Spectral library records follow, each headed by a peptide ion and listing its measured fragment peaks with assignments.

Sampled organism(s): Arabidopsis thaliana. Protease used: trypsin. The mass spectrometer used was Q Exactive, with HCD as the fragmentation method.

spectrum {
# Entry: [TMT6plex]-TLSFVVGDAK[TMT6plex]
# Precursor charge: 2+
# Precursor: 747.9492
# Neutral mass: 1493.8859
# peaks
110.071=5
120.080=16 [imm F]
136.075=7
141.102=2
159.091=3
166.053=7
173.129=2
173.148=6
175.118=5
175.155=4
176.159=8
183.149=3
186.151=3
188.159=8
199.181=4
226.720=34
230.139=3
230.169=100 [intact tag]
230.198=3
248.180=16
273.212=3
279.136=5
287.192=3
303.221=6 [a1]
315.258=9
329.238=3
331.217=16 [b1]
343.253=28
358.225=3
365.240=3
376.275=32 [y1]
396.215=3
413.542=3
420.279=3
426.294=3 [b2-H2O]
428.342=5
430.727=4
432.068=2
433.296=14
444.303=7 [b2]
447.311=27 [y2]
456.337=21
504.340=2
531.332=10 [b3]
534.314=3
539.336=14
543.308=6
562.336=9 [y3]
563.348=4 [y3 iso1]
569.419=11
570.289=3
592.353=3
619.361=9 [y4]
636.341=3
648.382=3
650.408=6 [a4]
652.427=3
660.383=3 [b4-H2O]
662.383=3
670.470=4
678.395=9 [b4]
688.375=5
690.381=6
718.425=9 [y5]
721.432=4
725.397=8
726.432=4
731.407=3
739.443=4 [p-NH3 2+]
749.929=5
753.514=4
759.412=3
771.515=6
777.461=12 [b5]
778.469=12
791.430=4
817.490=3 [y6]
823.421=3
826.446=7
834.449=5
876.532=7 [b6]
927.490=14
947.553=4 [y7-NH3]
965.562=3
1001.548=3
1006.526=7
1040.576=6
1048.601=3 [b8]
1049.591=9
1052.594=5
1064.631=5
1120.183=3
1153.664=6
1266.745=5
1337.795=7
1338.768=16
1339.755=20
1340.778=15
1341.752=13
1342.793=6
}
Estimated confidence: 99%